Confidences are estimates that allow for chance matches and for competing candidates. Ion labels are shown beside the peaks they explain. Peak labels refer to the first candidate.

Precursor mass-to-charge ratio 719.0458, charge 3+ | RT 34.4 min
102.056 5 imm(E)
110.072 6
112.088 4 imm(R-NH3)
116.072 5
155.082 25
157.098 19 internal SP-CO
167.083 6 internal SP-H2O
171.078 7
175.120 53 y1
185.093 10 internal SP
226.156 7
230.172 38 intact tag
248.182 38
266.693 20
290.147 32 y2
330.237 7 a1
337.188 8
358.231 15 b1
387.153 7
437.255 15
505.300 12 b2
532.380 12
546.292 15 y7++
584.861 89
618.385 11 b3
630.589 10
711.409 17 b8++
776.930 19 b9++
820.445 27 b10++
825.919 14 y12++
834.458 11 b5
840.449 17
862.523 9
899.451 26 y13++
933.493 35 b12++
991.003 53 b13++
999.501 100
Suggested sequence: [+229.1629]-QFLSETEK[+229.1629]MSPEDR [almost certain]
Formula: C87[13C]8H153N21[15N]2O31S; Monoisotopic mass: 2154.1033 Da; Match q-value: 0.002; Protein: Ubiquitin carboxyl-terminal hydrolase isozyme L1 (UCHL1, P09936); Taxon: Homo sapiens; Order not shown by the fragments: S4-E5, T6-E7, P11-E12

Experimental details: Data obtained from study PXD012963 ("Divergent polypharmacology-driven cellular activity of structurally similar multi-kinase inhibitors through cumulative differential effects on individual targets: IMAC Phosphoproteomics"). Source species: Homo sapiens. Sample conditions: strain: NCI-H1155; material: cells; health: lung cancer cell line; dose: 1 µM; time: 3 h; extract: IMAC phosphopeptide enrichment; tmt channels: DMSO vehicle, foretinib, cabozantinib (duplicates each). Peptides were generated by digestion with trypsin. The peptides were measured on Q Exactive.